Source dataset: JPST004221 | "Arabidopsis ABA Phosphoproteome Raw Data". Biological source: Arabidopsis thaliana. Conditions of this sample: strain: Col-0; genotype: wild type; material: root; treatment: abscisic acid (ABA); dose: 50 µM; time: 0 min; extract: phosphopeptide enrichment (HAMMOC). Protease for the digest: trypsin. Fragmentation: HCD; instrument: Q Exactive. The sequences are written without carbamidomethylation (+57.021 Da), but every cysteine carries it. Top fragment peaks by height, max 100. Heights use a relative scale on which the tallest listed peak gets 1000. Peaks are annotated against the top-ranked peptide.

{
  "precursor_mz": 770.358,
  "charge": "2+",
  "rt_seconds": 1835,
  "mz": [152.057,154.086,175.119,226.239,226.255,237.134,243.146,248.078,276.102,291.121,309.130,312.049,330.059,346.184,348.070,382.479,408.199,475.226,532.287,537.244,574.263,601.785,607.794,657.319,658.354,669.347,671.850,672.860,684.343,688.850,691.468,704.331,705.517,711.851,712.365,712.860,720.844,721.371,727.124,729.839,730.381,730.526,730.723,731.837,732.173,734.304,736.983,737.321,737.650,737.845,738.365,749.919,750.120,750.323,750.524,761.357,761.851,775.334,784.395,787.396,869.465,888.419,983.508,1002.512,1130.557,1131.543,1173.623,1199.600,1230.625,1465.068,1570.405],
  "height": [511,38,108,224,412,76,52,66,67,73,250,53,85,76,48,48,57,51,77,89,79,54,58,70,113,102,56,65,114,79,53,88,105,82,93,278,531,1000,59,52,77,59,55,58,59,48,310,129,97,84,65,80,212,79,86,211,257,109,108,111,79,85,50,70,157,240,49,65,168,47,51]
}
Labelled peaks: 175.119 [y1], 346.184 [y3], 532.287 [y5], 669.347 [y6], 869.465 [y8], 983.508 [y9], 243.146 [b2], 1199.600 [y11-H3PO4], 657.319 [y12-H3PO4++], 721.371 [prec-H3PO4++], 761.357 [prec-H2O++], 761.851 [prec-NH3++]
Top hit: KNS(+79.97)FNSLHSVGNR
Estimated probability: 98%
Other contenders: none
Modifications: phosphorylation on S3 | Formula: C61H99N22O23P | Calculated mass: 1538.6991 Da | Matched intensity: 24% | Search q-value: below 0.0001 | Order taken from the database: K1-N2, S3-F4, S6-L7, S9-V10, G11-N12